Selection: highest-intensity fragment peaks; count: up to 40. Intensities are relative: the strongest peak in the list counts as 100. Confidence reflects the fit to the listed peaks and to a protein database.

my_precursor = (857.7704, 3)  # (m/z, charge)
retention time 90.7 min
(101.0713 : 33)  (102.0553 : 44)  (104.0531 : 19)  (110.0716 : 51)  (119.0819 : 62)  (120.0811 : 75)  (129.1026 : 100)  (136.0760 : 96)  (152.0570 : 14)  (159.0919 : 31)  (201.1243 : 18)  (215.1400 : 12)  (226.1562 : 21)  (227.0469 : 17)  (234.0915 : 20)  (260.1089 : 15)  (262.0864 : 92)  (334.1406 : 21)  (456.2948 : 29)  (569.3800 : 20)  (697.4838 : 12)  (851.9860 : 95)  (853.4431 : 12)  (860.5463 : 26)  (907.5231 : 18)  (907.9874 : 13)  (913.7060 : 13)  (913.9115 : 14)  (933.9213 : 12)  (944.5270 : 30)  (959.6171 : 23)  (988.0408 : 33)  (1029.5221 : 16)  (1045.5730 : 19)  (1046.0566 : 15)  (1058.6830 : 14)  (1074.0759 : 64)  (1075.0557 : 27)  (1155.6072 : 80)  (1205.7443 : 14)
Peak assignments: y4 = 456.2948; y5 +L = 569.3800; y6 +K = 697.4838; y7 +Y = 860.5463; y8 +V = 959.6171; y9 +V = 1058.6830; y10 +F = 1205.7443; y14^2 = 851.9860; y16^2 +GQ = 944.5270; y17^2 +S = 988.0408; y18^2 +D = 1045.5730; y19^2 +G = 1074.0759; y20^2 +Y = 1155.6072; b2 +TC[Carbamidomethyl] = 262.0864; y15-NH3^2 = 907.5231; a2 = 234.0915; Q immonium = 101.0713; F immonium = 120.0811; Y immonium = 136.0760; W immonium = 159.0919
Suggested sequence: TC[Carbamidomethyl]YGDSGQPVDWFVVYKLPALR [confident]
Modified residues: carbamidomethylation on C2 | Calculated mass: 2570.2628 Da | Share of listed intensity explained: 62% | Bond coverage: 13 of 21 | Protein: Deoxyribonuclease-2-alpha (DNASE2, O00115) | Protein positions: 18-39 | Taxon: Homo sapiens | Measured neutral mass: 2570.289 Da

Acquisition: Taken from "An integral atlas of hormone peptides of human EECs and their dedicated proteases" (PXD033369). Sample: Homo sapiens. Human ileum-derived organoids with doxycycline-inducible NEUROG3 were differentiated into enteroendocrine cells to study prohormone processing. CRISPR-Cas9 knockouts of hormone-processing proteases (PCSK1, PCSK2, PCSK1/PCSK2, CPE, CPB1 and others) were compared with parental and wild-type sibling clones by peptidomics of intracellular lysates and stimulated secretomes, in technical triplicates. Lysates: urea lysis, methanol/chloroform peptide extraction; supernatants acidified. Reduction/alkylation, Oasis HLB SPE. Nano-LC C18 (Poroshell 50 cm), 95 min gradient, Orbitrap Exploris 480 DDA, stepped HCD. Recorded for this sample: genotype: PCSK1 and PCSK2 double knockout. Enzyme: trypsin. Instrument of acquisition: Orbitrap Exploris 480.